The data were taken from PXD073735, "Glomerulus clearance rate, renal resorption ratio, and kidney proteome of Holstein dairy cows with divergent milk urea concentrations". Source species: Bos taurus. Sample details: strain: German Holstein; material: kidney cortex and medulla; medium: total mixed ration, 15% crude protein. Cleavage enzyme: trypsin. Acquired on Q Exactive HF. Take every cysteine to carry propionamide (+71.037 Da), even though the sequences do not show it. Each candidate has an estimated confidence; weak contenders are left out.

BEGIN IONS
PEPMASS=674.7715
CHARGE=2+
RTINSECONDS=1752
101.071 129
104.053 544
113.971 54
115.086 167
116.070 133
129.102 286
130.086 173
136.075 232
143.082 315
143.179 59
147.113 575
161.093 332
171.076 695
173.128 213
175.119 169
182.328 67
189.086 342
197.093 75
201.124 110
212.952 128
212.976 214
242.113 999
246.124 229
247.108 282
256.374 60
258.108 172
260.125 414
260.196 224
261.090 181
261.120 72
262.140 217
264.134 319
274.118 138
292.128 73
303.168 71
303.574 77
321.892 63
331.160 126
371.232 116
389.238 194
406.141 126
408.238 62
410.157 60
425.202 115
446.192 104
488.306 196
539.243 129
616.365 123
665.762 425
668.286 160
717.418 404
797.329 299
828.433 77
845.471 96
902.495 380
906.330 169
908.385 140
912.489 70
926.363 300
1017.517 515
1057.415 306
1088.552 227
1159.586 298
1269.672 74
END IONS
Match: QYMEEENYDK (confidence 0.99)
PTMs: none; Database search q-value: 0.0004; From protein: Mitochondrial import receptor subunit TOM70 (TOMM70, Q08E34); Position in protein: 304-313; Measured neutral mass: 1347.528 Da; Residues the ladder does not order: Q1-Y2
Peak annotations: 101.071 = a1+ | 104.053 = immonium M | 129.102 = y1-H2O+ | 130.086 = y1-NH3+ | 136.075 = immonium Y | 147.113 = y1+ | 262.140 = y2+ | 264.134 = a2+ | 274.118 = b2-H2O+ | 292.128 = b2+ | 406.141 = b3-NH3+ | 425.202 = y3+ | 539.243 = y4+ | 665.762 = p-H2O++ | 668.286 = y5+ | 797.329 = y6+ | 906.330 = b7-H2O+ | 926.363 = y7+ | 1057.415 = y8+